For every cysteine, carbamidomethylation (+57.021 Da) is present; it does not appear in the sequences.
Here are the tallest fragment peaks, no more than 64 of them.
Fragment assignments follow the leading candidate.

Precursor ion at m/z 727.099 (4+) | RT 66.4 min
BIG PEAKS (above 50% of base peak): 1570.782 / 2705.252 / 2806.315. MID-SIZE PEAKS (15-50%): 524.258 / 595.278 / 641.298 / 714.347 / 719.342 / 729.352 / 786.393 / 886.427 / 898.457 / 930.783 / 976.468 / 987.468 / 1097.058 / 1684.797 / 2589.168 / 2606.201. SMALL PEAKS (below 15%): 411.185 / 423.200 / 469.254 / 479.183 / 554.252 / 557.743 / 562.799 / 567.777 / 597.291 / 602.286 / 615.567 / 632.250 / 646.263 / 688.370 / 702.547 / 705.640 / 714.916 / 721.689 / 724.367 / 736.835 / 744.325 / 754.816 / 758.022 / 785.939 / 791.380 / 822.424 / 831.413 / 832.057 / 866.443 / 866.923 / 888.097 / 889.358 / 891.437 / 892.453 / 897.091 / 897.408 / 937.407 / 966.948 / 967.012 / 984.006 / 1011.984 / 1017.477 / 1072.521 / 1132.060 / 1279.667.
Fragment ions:
y3: 469.25
y5: 641.30
y9^2+: 562.80
y13: 1570.78
y13^3+: 524.26
y14: 1684.80
y15^2+: 886.43
y22: 2606.20
y23: 2705.25
y24: 2806.32
b9: 987.47
b10^2+: 567.78
y18-NH3^2+: 1072.52
y22-NH3: 2589.17
b11-H2O^2+: 602.29
Best match: VTVDDTNKNFSNPSDFNLQKGDFFR
Posterior probability: 90%
Modified residues: none; Chemical formula: C128H189N35O43; Calculated mass: 2904.3678 Da; Share of listed intensity explained: 45%; Protein match: TonB-linked outer membrane protein, SusC/RagA family (SAMN05444388_101374, A0A1M5GE35); Observed mass: 2904.367 Da; Order taken from the database: D4-N9, P13-F16, N17-K20, G21-D22, F23-R25

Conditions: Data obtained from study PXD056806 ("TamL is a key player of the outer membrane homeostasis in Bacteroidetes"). In terms of species, the sample is from Flavobacterium johnsoniae. Outer membrane or OMV proteins digested by FASP with trypsin; nanoLC (C18 Aurora 25 cm, 60 min gradient) on timsTOF Pro with DDA-PASEF. Recorded for this sample: medium: CYE medium. Protein cleavage by trypsin. MS/MS acquired on timsTOF Pro.